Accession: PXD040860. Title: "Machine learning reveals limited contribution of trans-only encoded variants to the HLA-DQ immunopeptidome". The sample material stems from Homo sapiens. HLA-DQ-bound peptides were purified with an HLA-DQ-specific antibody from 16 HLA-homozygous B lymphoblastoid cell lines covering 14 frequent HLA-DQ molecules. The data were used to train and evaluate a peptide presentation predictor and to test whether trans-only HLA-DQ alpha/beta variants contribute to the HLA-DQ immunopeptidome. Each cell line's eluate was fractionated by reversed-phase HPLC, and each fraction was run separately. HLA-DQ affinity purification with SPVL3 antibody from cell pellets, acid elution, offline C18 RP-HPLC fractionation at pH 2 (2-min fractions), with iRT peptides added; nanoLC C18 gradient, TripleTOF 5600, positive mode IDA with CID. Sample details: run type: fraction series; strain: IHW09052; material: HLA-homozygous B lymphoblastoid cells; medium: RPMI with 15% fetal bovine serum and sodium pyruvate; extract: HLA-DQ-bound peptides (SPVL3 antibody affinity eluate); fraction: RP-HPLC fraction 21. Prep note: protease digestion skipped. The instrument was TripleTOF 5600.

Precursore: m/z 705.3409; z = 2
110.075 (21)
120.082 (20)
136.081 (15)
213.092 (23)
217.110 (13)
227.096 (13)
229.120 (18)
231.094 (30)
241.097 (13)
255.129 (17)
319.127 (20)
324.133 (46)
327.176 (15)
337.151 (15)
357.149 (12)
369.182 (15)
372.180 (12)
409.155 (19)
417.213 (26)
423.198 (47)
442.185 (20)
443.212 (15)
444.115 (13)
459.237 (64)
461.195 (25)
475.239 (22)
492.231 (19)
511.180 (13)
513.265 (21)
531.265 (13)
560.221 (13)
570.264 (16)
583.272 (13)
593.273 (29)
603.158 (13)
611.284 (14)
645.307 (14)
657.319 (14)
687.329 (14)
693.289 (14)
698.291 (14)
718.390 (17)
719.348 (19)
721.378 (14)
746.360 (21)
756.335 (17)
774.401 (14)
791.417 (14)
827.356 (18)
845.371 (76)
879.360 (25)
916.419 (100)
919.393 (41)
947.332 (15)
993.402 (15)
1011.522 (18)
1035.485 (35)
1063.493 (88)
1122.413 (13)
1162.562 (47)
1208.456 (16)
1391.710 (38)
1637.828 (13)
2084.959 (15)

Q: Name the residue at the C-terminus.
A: T (threonine).

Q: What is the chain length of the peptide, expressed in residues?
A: Residue count: 13.

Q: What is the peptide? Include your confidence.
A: ADHVSTYAAFVQT
Match probability: 0.99

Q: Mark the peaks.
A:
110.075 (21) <none>
120.082 (20) <imm F>
136.081 (15) <none>
213.092 (23) <none>
217.110 (13) <none>
227.096 (13) <none>
229.120 (18) <none>
231.094 (30) <none>
241.097 (13) <none>
255.129 (17) <none>
319.127 (20) <none>
324.133 (46) <b3>
327.176 (15) <none>
337.151 (15) <none>
357.149 (12) <none>
369.182 (15) <none>
372.180 (12) <none>
409.155 (19) <none>
417.213 (26) <none>
423.198 (47) <b4>
442.185 (20) <none>
443.212 (15) <none>
444.115 (13) <none>
459.237 (64) <none>
461.195 (25) <none>
475.239 (22) <none>
492.231 (19) <none>
511.180 (13) <none>
513.265 (21) <none>
531.265 (13) <none>
560.221 (13) <none>
570.264 (16) <none>
583.272 (13) <none>
593.273 (29) <b6-H2O>
603.158 (13) <none>
611.284 (14) <b6>
645.307 (14) <none>
657.319 (14) <none>
687.329 (14) <none>
693.289 (14) <none>
698.291 (14) <none>
718.390 (17) <none>
719.348 (19) <none>
721.378 (14) <none>
746.360 (21) <none>
756.335 (17) <b7-H2O>
774.401 (14) <none>
791.417 (14) <none>
827.356 (18) <none>
845.371 (76) <none>
879.360 (25) <none>
916.419 (100) <b9>
919.393 (41) <none>
947.332 (15) <none>
993.402 (15) <none>
1011.522 (18) <none>
1035.485 (35) <none>
1063.493 (88) <b10>
1122.413 (13) <none>
1162.562 (47) <b11>
1208.456 (16) <none>
1391.710 (38) <none>
1637.828 (13) <none>
2084.959 (15) <none>

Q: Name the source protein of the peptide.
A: HLA class II histocompatibility antigen, DP alpha 1 chain (HLA-DPA1, P20036), residues 34 to 46.

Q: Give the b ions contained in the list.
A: b3, b4, b6, b9, b10 and b11.

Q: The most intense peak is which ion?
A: For m/z 916.419, the assignment is b9: the first 9 residues (ADHVSTYAA), charge 1+.

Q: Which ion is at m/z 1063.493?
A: m/z 1063.493: b10, the first 10 residues (ADHVSTYAAF), charge 1+.